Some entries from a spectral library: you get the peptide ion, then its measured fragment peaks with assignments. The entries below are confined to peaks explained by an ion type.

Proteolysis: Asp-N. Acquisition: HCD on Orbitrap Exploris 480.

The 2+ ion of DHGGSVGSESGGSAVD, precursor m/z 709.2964
233.113 58 "y2"; 253.094 18 "b2"; 448.180 28 "b10-H2O++"; 476.692 41 "b11-H2O++"
505.200 29 "b12-H2O++"; 548.719 52 "b13-H2O++"; 553.237 27 "b6"; 557.726 21 "b13++"
679.284 37 "b8-H2O"; 697.290 33 "b8"; 808.326 21 "y9"; 826.335 78 "b9"
913.365 34 "b10"; 1027.420 23 "b12"; 1096.432 57 "b13-H2O"; 1167.463 54 "b14-H2O"
1185.480 100 "b14"
Posterior probability: 0.99

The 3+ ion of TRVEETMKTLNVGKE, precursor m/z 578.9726
276.155 35 "y2"; 333.178 21 "y3"; 432.248 27 "y4"; 529.769 38 "b9-H2O++"
538.773 28 "b9++"; 615.308 44 "b5"; 716.357 60 "b6"; 721.870 29 "b13-NH3++"
760.418 29 "y7"; 819.404 26 "a7"; 847.396 100 "b7"
Posterior probability: 0.99

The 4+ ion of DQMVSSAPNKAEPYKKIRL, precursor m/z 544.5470
136.076 19 "imm. Y"; 226.082 11 "b2-H2O"; 227.067 32 "b2-NH3"; 244.093 87 "b2"
288.204 10 "y2"; 343.163 12 "internal SSAP"; 375.133 16 "b3"; 401.289 12 "y3"
459.302 31 "y7++"; 486.293 37 "y12+++"; 509.975 10 "y13+++"; 529.383 19 "y4"
540.277 21 "internal PNKAE"; 567.994 41 "y15+++"; 601.018 31 "y16+++"; 680.410 20 "y11++"
720.429 16 "y12-NH3++"; 728.937 100 "y12++"; 764.457 12 "y13++"; 764.961 19 "y13++ isotope"
807.971 21 "y14++"; 851.490 79 "y15++"; 917.596 34 "y7"
Posterior probability: 0.99

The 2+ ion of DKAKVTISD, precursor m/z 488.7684
134.045 38 "y1"; 173.129 6 "internal VT-CO"; 187.145 17 "internal TI-CO"; 201.123 8 "internal VT"
203.067 16 "y2-H2O"; 215.139 10 "internal TI"; 221.077 100 "y2"; 226.119 16 "b2-H2O"
244.130 16 "b2"; 315.167 10 "b3"; 369.731 10 "b7-H2O++"; 400.257 7 "internal AKVT"
443.261 12 "b4"; 524.320 9 "b5-H2O"; 542.333 9 "b5"; 625.370 12 "b6-H2O"
643.378 20 "b6"; 662.373 9 "y6"; 733.409 27 "y7"; 738.453 7 "b7-H2O"
756.465 24 "b7"; 843.490 7 "b8"
Posterior probability: 0.99